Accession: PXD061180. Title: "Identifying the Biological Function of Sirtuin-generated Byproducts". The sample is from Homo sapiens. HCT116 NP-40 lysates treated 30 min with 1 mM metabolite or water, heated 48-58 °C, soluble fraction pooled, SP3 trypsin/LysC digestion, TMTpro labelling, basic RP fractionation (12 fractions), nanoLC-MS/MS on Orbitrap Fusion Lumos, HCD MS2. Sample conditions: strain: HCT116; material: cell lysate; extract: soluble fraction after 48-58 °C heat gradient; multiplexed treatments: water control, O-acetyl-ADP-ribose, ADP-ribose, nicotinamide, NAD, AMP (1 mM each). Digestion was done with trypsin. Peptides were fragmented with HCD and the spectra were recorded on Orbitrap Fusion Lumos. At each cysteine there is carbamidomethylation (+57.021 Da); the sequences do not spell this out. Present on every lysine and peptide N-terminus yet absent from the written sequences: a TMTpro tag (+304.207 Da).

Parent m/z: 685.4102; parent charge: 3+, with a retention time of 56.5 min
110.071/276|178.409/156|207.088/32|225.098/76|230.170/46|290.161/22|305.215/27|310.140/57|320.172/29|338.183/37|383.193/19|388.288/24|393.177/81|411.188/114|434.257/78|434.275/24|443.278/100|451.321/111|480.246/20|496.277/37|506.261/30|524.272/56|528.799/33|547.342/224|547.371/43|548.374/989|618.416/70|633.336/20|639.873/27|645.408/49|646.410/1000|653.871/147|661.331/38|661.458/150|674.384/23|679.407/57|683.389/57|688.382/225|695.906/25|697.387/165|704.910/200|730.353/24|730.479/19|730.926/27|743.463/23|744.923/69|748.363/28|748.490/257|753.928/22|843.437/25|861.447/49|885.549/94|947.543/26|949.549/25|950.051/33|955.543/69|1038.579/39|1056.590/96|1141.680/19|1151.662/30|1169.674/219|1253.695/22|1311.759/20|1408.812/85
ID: ELVPPDTLHSLPK (0.99)
Modifications: only the fixed ones
Molecular formula: C82[13C]14H158N18[15N]4O26
Bonds covered: 11 of 12
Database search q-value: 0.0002
From protein: Rho guanine nucleotide exchange factor 1 (ARHGEF1, Q92888)
Protein positions: 400-412
Measured neutral mass: 2053.209 Da
Residues the ladder does not order: P5-D6
Peak labels: 646.410 [b3], 548.374 [y2], 110.071 [imm H], 748.490 [y4], 688.382 [b10-H2O^2+], 547.342 [b2], 1169.674 [b8], 704.910 [y10^2+], 697.387 [b10^2+], 661.458 [y3], 653.871 [b9^2+], 411.188 [int(PPDT)], 451.321 [y1], 443.278 [y5^2+], 1056.590 [b7], 885.549 [y5], 1408.812 [y10], 434.257 [b1], 225.098 [int(HS)], 618.416 [a3], 955.543 [b6], 744.923 [b11-H2O^2+], 679.407 [precursor-H2O^3+], 310.140 [int(PPD)], 524.272 [int(PPDTL)], 1038.579 [b7-H2O], 661.331 [int(PPDTLH)], 338.183 [int(LHS)], 207.088 [int(HS-H2O)], 1151.662 [b8-H2O], 320.172 [int(LHS-H2O)], 305.215 [intact tag], 695.906 [y10-H2O^2+], 434.275 [y5-H2O^2+], 743.463 [b4], 753.928 [b11^2+], 1311.759 [y9], 730.479 [y4-H2O], 1141.680 [a8]